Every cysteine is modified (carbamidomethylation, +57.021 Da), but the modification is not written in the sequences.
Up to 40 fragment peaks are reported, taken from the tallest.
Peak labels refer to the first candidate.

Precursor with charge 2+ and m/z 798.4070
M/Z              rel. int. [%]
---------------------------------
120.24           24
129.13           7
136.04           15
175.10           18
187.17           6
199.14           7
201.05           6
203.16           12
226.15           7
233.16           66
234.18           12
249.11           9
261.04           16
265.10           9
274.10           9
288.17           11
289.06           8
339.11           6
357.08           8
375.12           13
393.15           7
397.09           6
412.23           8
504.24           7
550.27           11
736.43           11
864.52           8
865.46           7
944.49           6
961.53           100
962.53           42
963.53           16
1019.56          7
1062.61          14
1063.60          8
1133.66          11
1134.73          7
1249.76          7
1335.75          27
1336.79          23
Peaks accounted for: y1+ +R = 175.10, y2+ +L = 288.17, y4+ +VY = 550.27, y6+ +GE = 736.43, y7+ +Q = 864.52, y8+ +P = 961.53, y9+ +T = 1062.61, y10+ +A = 1133.66, y12+ +SD = 1335.75, b2+ +FI = 261.04, y8-NH3+ = 944.49, a2+ = 233.16, imm Y = 136.04, y8+ iso1 = 962.53, y9+ iso1 = 1063.60, y10+ iso1 = 1134.73, y12+ iso1 = 1336.79
Suggested sequence: FISDATPQGEVYLR (confident, 99%)
Bond coverage: 9 of 13; Protein match: TBC1 domain family member 7 (Tbc1d7, A0ABK0M1L8); Protein positions: 118-131; Species: Rattus norvegicus; Measured neutral mass: 1594.799 Da; Residues the ladder does not order: F1-I2, S3-D4, G9-E10, V11-Y12

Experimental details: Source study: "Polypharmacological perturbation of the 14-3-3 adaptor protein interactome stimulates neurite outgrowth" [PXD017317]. This one is from Rattus norvegicus. Conditions of this sample: material: cortical neuron lysate; time: 7 days in vitro; extract: GST-14-3-3 epsilon pull-down. Proteins were cut into peptides with trypsin. Instrument: Orbitrap Fusion. Fragment m/z values are accurate only to about 0.5.